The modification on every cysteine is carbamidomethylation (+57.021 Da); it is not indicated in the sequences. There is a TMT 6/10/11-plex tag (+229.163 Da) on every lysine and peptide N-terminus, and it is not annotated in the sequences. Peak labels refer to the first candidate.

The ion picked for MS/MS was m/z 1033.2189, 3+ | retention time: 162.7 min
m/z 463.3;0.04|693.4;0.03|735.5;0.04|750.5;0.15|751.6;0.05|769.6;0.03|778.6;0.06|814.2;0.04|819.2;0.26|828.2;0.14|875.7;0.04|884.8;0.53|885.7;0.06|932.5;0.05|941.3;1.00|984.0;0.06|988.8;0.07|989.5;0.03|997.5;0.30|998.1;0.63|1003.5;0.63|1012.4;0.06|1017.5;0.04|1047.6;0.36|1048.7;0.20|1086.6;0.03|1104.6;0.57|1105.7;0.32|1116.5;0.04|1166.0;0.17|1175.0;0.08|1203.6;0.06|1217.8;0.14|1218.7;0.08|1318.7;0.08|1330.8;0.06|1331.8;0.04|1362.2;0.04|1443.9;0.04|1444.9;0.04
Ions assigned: 463.3 [y2+], 693.4 [y4+], 750.5 [y5+], 1047.6 [y8+], 1104.6 [y9+], 1217.8 [y10+], 1330.8 [y11+], 1443.9 [y12+], 778.6 [b13++], 828.2 [b14++], 884.8 [b15++], 941.3 [b16++], 997.5 [b17++], 1175.0 [b21++], 1086.6 [y9-H2O+], 819.2 [b14-H2O++], 751.6 [y5+ isotope], 1048.7 [y8+ isotope], 1105.7 [y9+ isotope], 1218.7 [y10+ isotope], 1331.8 [y11+ isotope], 1444.9 [y12+ isotope]
Call: AGWGSPCHLSGESVILLGPTVGTESK (90%)
Modifications: only the fixed ones
Error: +0.9 ppm
Cleavages seen: 9 of 25
Source protein: Retinoic acid-induced protein 1 (RAI1, Q7Z5J4)
Precursor neutral mass: 3096.635 Da

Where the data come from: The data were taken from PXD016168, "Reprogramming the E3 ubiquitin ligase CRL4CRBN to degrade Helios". Organism: Homo sapiens. Sample conditions: run type: fraction series; strain: Jurkat; material: cells; health: T-cell acute lymphoblastic leukemia cell line; time: 4 hours; tmt channels: vehicle (DMSO) x3, ALV1 1 µM, ALV2 1 µM; fraction: 23. Cleavage enzyme: trypsin. The instrument in this experiment was Orbitrap Fusion Lumos; ions were fragmented by CID. Low-resolution MS/MS; allow 0.5 m/z on fragment masses.